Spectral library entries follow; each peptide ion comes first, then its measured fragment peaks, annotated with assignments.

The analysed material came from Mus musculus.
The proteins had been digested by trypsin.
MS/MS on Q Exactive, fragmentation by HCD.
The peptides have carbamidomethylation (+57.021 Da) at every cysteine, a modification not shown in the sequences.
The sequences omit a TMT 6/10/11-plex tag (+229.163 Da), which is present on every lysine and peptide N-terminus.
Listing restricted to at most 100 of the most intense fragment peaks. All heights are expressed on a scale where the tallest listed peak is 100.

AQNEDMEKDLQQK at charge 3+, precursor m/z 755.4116
m/z: 100.097, abundance: 3
m/z: 100.104, abundance: 1
m/z: 101.071, abundance: 2, id: imm Q
m/z: 155.126, abundance: 2
m/z: 156.123, abundance: 4
m/z: 158.130, abundance: 2
m/z: 158.136, abundance: 2
m/z: 173.150, abundance: 6
m/z: 175.157, abundance: 4
m/z: 176.160, abundance: 5
m/z: 186.153, abundance: 9
m/z: 188.160, abundance: 9
m/z: 229.166, abundance: 3
m/z: 230.170, abundance: 100, id: cleaved tag
m/z: 248.181, abundance: 2
m/z: 273.213, abundance: 14, id: a(1)
m/z: 301.208, abundance: 21, id: b(1)
m/z: 313.243, abundance: 2
m/z: 318.234, abundance: 3
m/z: 376.276, abundance: 25, id: y(1)
m/z: 401.272, abundance: 4, id: a(2)
m/z: 429.267, abundance: 14, id: b(2)
m/z: 446.292, abundance: 2
m/z: 473.293, abundance: 3, id: int. KD
m/z: 486.325, abundance: 2, id: y(2)-18
m/z: 487.307, abundance: 6, id: y(2)-17
m/z: 504.335, abundance: 16, id: y(2)
m/z: 515.314, abundance: 3, id: a(3)
m/z: 543.310, abundance: 8, id: b(3)
m/z: 590.358, abundance: 1
m/z: 602.336, abundance: 1, id: int. EKD
m/z: 609.385, abundance: 9, id: y(6)(2+)
m/z: 614.381, abundance: 3, id: y(3)-18
m/z: 615.366, abundance: 6, id: y(3)-17
m/z: 618.350, abundance: 1, id: int. MEK
m/z: 632.393, abundance: 9, id: y(3)
m/z: 644.356, abundance: 5, id: a(4)
m/z: 672.351, abundance: 8, id: b(4)
m/z: 673.906, abundance: 2, id: y(7)(2+)
m/z: 688.867, abundance: 2
m/z: 689.375, abundance: 3
m/z: 690.363, abundance: 2
m/z: 702.866, abundance: 3, id: b(8)(2+)
m/z: 711.374, abundance: 1
m/z: 715.393, abundance: 2
m/z: 724.385, abundance: 2
m/z: 733.374, abundance: 5, id: int. DMEK
m/z: 739.426, abundance: 10, id: y(8)(2+)
m/z: 739.928, abundance: 13, id: y(8)(2+) M+1
m/z: 745.477, abundance: 24, id: y(4)
m/z: 749.404, abundance: 2, id: precursor-18(3+)
m/z: 750.070, abundance: 5
m/z: 751.867, abundance: 3, id: b(9)-17(2+)
m/z: 760.377, abundance: 24, id: b(9)(2+)
m/z: 770.353, abundance: 2, id: b(5)-17
m/z: 787.379, abundance: 29, id: b(5)
m/z: 796.939, abundance: 2, id: y(9)(2+)
m/z: 797.441, abundance: 2, id: y(9)(2+) M+1
m/z: 816.919, abundance: 2, id: b(10)(2+)
m/z: 817.422, abundance: 3, id: b(10)(2+) M+1
m/z: 843.482, abundance: 2, id: y(5)-17
m/z: 848.404, abundance: 2
m/z: 860.504, abundance: 8, id: y(5)
m/z: 866.953, abundance: 1
m/z: 867.456, abundance: 2
m/z: 880.948, abundance: 5, id: b(11)(2+)
m/z: 889.458, abundance: 2
m/z: 918.408, abundance: 3
m/z: 918.487, abundance: 2, id: y(11)(2+)
m/z: 918.982, abundance: 2, id: y(11)(2+) M+1
m/z: 931.472, abundance: 2
m/z: 944.979, abundance: 4, id: b(12)(2+)
m/z: 953.985, abundance: 2
m/z: 974.003, abundance: 3, id: y(12)-17(2+)
m/z: 976.991, abundance: 1
m/z: 983.012, abundance: 2
m/z: 1018.030, abundance: 4
m/z: 1019.457, abundance: 2
m/z: 1038.031, abundance: 1
m/z: 1045.037, abundance: 4
m/z: 1046.038, abundance: 7
m/z: 1047.456, abundance: 7, id: b(7)
m/z: 1053.550, abundance: 5
m/z: 1054.049, abundance: 13
m/z: 1055.052, abundance: 22
m/z: 1060.635, abundance: 2
m/z: 1062.644, abundance: 2
m/z: 1064.489, abundance: 2
m/z: 1319.722, abundance: 2
m/z: 1320.725, abundance: 3
m/z: 1322.728, abundance: 4
m/z: 1362.620, abundance: 3
m/z: 1363.614, abundance: 3
m/z: 1364.634, abundance: 4
m/z: 1437.749, abundance: 1
m/z: 1519.749, abundance: 2, id: b(9)
m/z: 1606.771, abundance: 1
m/z: 1950.958, abundance: 2
m/z: 1953.991, abundance: 2
m/z: 1954.966, abundance: 2
Estimated confidence: very strong, 99%

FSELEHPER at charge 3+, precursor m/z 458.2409
m/z: 102.055, abundance: 26, id: imm E
m/z: 110.072, abundance: 100, id: imm H
m/z: 112.087, abundance: 5, id: imm R-17
m/z: 114.092, abundance: 2
m/z: 115.087, abundance: 6
m/z: 116.071, abundance: 6
m/z: 120.081, abundance: 6, id: imm F
m/z: 123.117, abundance: 4
m/z: 156.113, abundance: 6
m/z: 157.108, abundance: 1, id: y(1)-18
m/z: 158.092, abundance: 9, id: y(1)-17
m/z: 158.118, abundance: 5
m/z: 159.065, abundance: 2
m/z: 162.076, abundance: 2
m/z: 172.061, abundance: 1
m/z: 175.119, abundance: 63, id: y(1)
m/z: 175.127, abundance: 2
m/z: 176.081, abundance: 1
m/z: 176.160, abundance: 2
m/z: 186.153, abundance: 2
m/z: 188.128, abundance: 2
m/z: 188.159, abundance: 6
m/z: 197.128, abundance: 4
m/z: 199.108, abundance: 2
m/z: 201.111, abundance: 2, id: y(3)(2+)
m/z: 215.139, abundance: 4
m/z: 216.123, abundance: 37
m/z: 221.103, abundance: 8
m/z: 227.102, abundance: 8
m/z: 228.171, abundance: 2
m/z: 229.167, abundance: 2
m/z: 230.158, abundance: 2
m/z: 230.170, abundance: 88, id: cleaved tag
m/z: 235.119, abundance: 4
m/z: 241.081, abundance: 2
m/z: 242.138, abundance: 2
m/z: 243.134, abundance: 2
m/z: 244.129, abundance: 2
m/z: 249.098, abundance: 8
m/z: 253.166, abundance: 6
m/z: 258.179, abundance: 1
m/z: 266.692, abundance: 2
m/z: 269.124, abundance: 2
m/z: 269.640, abundance: 6, id: y(4)(2+)
m/z: 287.135, abundance: 2, id: y(2)-17
m/z: 288.203, abundance: 22
m/z: 304.162, abundance: 4, id: y(2)
m/z: 314.145, abundance: 2
m/z: 314.720, abundance: 5
m/z: 323.234, abundance: 69
m/z: 331.218, abundance: 8
m/z: 338.379, abundance: 1
m/z: 341.182, abundance: 2
m/z: 346.150, abundance: 4
m/z: 349.243, abundance: 4, id: a(1)
m/z: 359.212, abundance: 22
m/z: 366.176, abundance: 2
m/z: 376.275, abundance: 30
m/z: 377.238, abundance: 13, id: b(1)
m/z: 383.203, abundance: 2, id: y(3)-18
m/z: 384.188, abundance: 7, id: y(3)-17
m/z: 387.755, abundance: 7
m/z: 401.214, abundance: 57, id: y(3)
m/z: 436.275, abundance: 2, id: a(2)
m/z: 444.301, abundance: 6
m/z: 446.260, abundance: 4, id: b(2)-18
m/z: 464.270, abundance: 15, id: b(2)
m/z: 472.296, abundance: 19
m/z: 488.335, abundance: 5
m/z: 490.344, abundance: 5
m/z: 508.819, abundance: 6
m/z: 509.291, abundance: 25
m/z: 515.349, abundance: 10
m/z: 538.273, abundance: 12, id: y(4)
m/z: 565.318, abundance: 14, id: a(3)
m/z: 573.344, abundance: 9
m/z: 575.304, abundance: 2, id: b(3)-18
m/z: 593.312, abundance: 54, id: b(3)
m/z: 600.345, abundance: 2
m/z: 600.846, abundance: 5
m/z: 601.339, abundance: 31
m/z: 608.858, abundance: 7
m/z: 609.359, abundance: 12
m/z: 609.858, abundance: 17
m/z: 610.361, abundance: 19
m/z: 628.432, abundance: 4
m/z: 649.305, abundance: 4, id: y(5)-18
m/z: 667.314, abundance: 2, id: y(5)
m/z: 678.405, abundance: 4, id: a(4)
m/z: 702.385, abundance: 9
m/z: 706.396, abundance: 22, id: b(4)
m/z: 730.381, abundance: 29
m/z: 807.445, abundance: 5, id: a(5)
m/z: 835.440, abundance: 12, id: b(5)
m/z: 861.449, abundance: 1
m/z: 862.457, abundance: 4
m/z: 996.475, abundance: 2, id: y(8)
m/z: 1060.579, abundance: 2
m/z: 1064.599, abundance: 2
m/z: 1333.439, abundance: 1
Estimated confidence: very strong, 99%

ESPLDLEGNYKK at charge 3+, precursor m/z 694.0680
m/z: 100.097, abundance: 2
m/z: 102.055, abundance: 3, id: imm E
m/z: 110.072, abundance: 5
m/z: 120.081, abundance: 3
m/z: 136.076, abundance: 5, id: imm Y
m/z: 156.123, abundance: 4
m/z: 157.133, abundance: 3
m/z: 158.130, abundance: 2
m/z: 159.133, abundance: 3
m/z: 173.149, abundance: 4
m/z: 175.119, abundance: 6
m/z: 175.156, abundance: 5
m/z: 176.160, abundance: 7
m/z: 183.149, abundance: 3, id: int. PL-28
m/z: 186.153, abundance: 6
m/z: 188.159, abundance: 10
m/z: 201.123, abundance: 3
m/z: 211.144, abundance: 3, id: int. PL
m/z: 230.170, abundance: 100, id: cleaved tag
m/z: 248.181, abundance: 3
m/z: 258.155, abundance: 2
m/z: 313.243, abundance: 3
m/z: 317.202, abundance: 2
m/z: 326.171, abundance: 11, id: int. PLD
m/z: 331.218, abundance: 20, id: a(1)
m/z: 359.213, abundance: 36, id: b(1)
m/z: 367.271, abundance: 4, id: y(2)(2+)
m/z: 372.715, abundance: 2
m/z: 376.275, abundance: 28, id: y(1)
m/z: 413.203, abundance: 4, id: int. SPLD
m/z: 418.250, abundance: 9, id: a(2)
m/z: 428.233, abundance: 4, id: b(2)-18
m/z: 446.245, abundance: 32, id: b(2)
m/z: 447.313, abundance: 3
m/z: 448.802, abundance: 5, id: y(3)(2+)
m/z: 473.329, abundance: 3
m/z: 489.298, abundance: 2
m/z: 505.823, abundance: 4, id: y(4)(2+)
m/z: 533.834, abundance: 2
m/z: 534.334, abundance: 25, id: y(5)(2+)
m/z: 552.810, abundance: 3
m/z: 576.410, abundance: 3
m/z: 577.355, abundance: 4
m/z: 578.416, abundance: 3
m/z: 581.362, abundance: 3
m/z: 598.855, abundance: 5, id: y(6)(2+)
m/z: 628.385, abundance: 5, id: a(4)
m/z: 648.347, abundance: 4
m/z: 654.897, abundance: 2
m/z: 655.396, abundance: 28, id: y(7)(2+)
m/z: 656.388, abundance: 9, id: b(4)
m/z: 673.401, abundance: 2
m/z: 673.446, abundance: 3
m/z: 679.390, abundance: 2
m/z: 688.064, abundance: 2, id: precursor-18(3+)
m/z: 688.398, abundance: 5, id: precursor-17(3+)
m/z: 710.404, abundance: 2
m/z: 712.912, abundance: 3, id: y(8)(2+)
m/z: 713.411, abundance: 4, id: y(8)(2+) M+1
m/z: 733.533, abundance: 5, id: y(2)
m/z: 744.424, abundance: 2
m/z: 753.403, abundance: 3, id: b(5)-18
m/z: 771.408, abundance: 49, id: b(5)
m/z: 817.979, abundance: 13, id: y(10)(2+)
m/z: 852.967, abundance: 3, id: b(11)(2+)
m/z: 857.511, abundance: 2
m/z: 861.495, abundance: 7, id: y(11)(2+)
m/z: 862.978, abundance: 2
m/z: 884.491, abundance: 4, id: b(6)
m/z: 896.597, abundance: 3, id: y(3)
m/z: 909.534, abundance: 3
m/z: 910.536, abundance: 6
m/z: 912.540, abundance: 5
m/z: 917.513, abundance: 2
m/z: 926.520, abundance: 5
m/z: 948.030, abundance: 2
m/z: 952.530, abundance: 3
m/z: 953.529, abundance: 10
m/z: 961.538, abundance: 6
m/z: 962.039, abundance: 14
m/z: 962.539, abundance: 19
m/z: 963.038, abundance: 31
m/z: 976.484, abundance: 2
m/z: 1013.534, abundance: 5, id: b(7)
m/z: 1039.578, abundance: 2
m/z: 1041.586, abundance: 2
m/z: 1067.659, abundance: 8, id: y(5)
m/z: 1151.668, abundance: 3
m/z: 1152.662, abundance: 5
m/z: 1153.662, abundance: 7
m/z: 1155.671, abundance: 6
m/z: 1184.608, abundance: 2, id: b(9)
m/z: 1196.706, abundance: 3, id: y(6)
m/z: 1197.703, abundance: 3, id: y(6) M+1
m/z: 1424.821, abundance: 2, id: y(8)
m/z: 1478.831, abundance: 3
m/z: 1765.928, abundance: 2
m/z: 1766.941, abundance: 3
m/z: 1769.922, abundance: 3
m/z: 1771.956, abundance: 2
Estimated confidence: very strong, 99%

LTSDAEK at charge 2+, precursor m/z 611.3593
m/z: 102.056, abundance: 3, id: imm E
m/z: 110.072, abundance: 4
m/z: 112.087, abundance: 2
m/z: 114.092, abundance: 2
m/z: 115.087, abundance: 1
m/z: 116.071, abundance: 3
m/z: 136.076, abundance: 2
m/z: 142.087, abundance: 2
m/z: 144.102, abundance: 2
m/z: 156.102, abundance: 1
m/z: 158.093, abundance: 3
m/z: 158.118, abundance: 16
m/z: 159.133, abundance: 2
m/z: 170.118, abundance: 2
m/z: 172.134, abundance: 2
m/z: 173.150, abundance: 5
m/z: 175.119, abundance: 13
m/z: 175.157, abundance: 4
m/z: 176.160, abundance: 5
m/z: 184.133, abundance: 2
m/z: 186.076, abundance: 4
m/z: 186.153, abundance: 5
m/z: 188.129, abundance: 7
m/z: 188.160, abundance: 8
m/z: 197.129, abundance: 3
m/z: 200.129, abundance: 2
m/z: 202.144, abundance: 2
m/z: 228.160, abundance: 2
m/z: 229.129, abundance: 1
m/z: 229.166, abundance: 3
m/z: 229.187, abundance: 1
m/z: 230.139, abundance: 2
m/z: 230.171, abundance: 100, id: cleaved tag
m/z: 242.139, abundance: 1
m/z: 244.155, abundance: 2
m/z: 246.156, abundance: 2
m/z: 248.181, abundance: 2
m/z: 285.010, abundance: 2
m/z: 294.181, abundance: 1
m/z: 313.244, abundance: 3
m/z: 315.260, abundance: 19, id: a(1)
m/z: 343.255, abundance: 24, id: b(1)
m/z: 345.225, abundance: 2
m/z: 356.071, abundance: 2
m/z: 375.250, abundance: 3
m/z: 376.276, abundance: 29, id: y(1)
m/z: 400.277, abundance: 2
m/z: 416.309, abundance: 2, id: a(2)
m/z: 444.303, abundance: 8, id: b(2)
m/z: 458.282, abundance: 7
m/z: 468.761, abundance: 1
m/z: 487.304, abundance: 4, id: y(2)-18
m/z: 505.319, abundance: 10, id: y(2)
m/z: 531.336, abundance: 3, id: b(3)
m/z: 562.321, abundance: 2
m/z: 571.823, abundance: 3
m/z: 572.324, abundance: 4
m/z: 574.377, abundance: 2
m/z: 576.356, abundance: 35, id: y(3)
m/z: 578.833, abundance: 2
m/z: 588.357, abundance: 4
m/z: 589.845, abundance: 2
m/z: 602.359, abundance: 3, id: precursor-18(2+)
m/z: 628.353, abundance: 1, id: b(4)-18
m/z: 646.362, abundance: 29, id: b(4)
m/z: 691.383, abundance: 3, id: y(4)
m/z: 717.400, abundance: 7, id: b(5)
m/z: 750.386, abundance: 2
m/z: 778.415, abundance: 7, id: y(5)
m/z: 818.449, abundance: 2, id: a(6)
m/z: 835.431, abundance: 1
m/z: 846.440, abundance: 6, id: b(6)
m/z: 864.453, abundance: 4
m/z: 879.465, abundance: 15, id: y(6)
m/z: 992.546, abundance: 5
m/z: 1046.571, abundance: 3
m/z: 1049.582, abundance: 3
m/z: 1063.585, abundance: 5
m/z: 1064.586, abundance: 14
m/z: 1066.595, abundance: 15
Estimated confidence: very strong, 99%